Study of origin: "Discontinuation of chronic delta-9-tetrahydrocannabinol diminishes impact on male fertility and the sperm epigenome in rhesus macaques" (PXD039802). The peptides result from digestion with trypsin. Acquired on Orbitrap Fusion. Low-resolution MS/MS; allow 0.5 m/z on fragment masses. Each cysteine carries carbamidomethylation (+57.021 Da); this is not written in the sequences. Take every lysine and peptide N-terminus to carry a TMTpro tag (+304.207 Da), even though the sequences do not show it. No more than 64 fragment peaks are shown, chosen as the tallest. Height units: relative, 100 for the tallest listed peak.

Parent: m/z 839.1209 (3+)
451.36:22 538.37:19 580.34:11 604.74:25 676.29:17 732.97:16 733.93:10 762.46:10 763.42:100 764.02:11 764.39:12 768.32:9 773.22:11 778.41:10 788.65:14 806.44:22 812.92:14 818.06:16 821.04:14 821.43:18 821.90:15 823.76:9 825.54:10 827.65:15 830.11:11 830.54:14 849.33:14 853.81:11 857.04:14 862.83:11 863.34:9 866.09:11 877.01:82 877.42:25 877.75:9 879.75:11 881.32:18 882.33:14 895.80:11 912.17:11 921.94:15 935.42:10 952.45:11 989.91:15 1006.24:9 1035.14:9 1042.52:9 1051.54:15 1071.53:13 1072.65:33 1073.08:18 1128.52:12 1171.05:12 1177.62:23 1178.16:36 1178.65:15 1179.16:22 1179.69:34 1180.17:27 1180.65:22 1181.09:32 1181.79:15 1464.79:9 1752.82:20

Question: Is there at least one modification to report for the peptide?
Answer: Nope.

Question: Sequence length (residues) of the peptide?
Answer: Residue count: 15.

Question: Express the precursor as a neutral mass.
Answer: 2514.341 Da, the result of (m/z minus 1.00728) times 3.

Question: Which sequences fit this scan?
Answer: LVEREEYQLCQPQSK
Reliability: 99%
Also possible: none found

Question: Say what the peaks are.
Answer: y1+ 451.36, y2+ 538.37, b8++ 676.29, b9++ 732.97, y4+ 763.42, b10++ 812.92, b11++ 877.01, y12++ 935.42, b13++ 989.91, b6-H2O+ 1042.52, y6+ 1051.54, b9+ 1464.79, b11+ 1752.82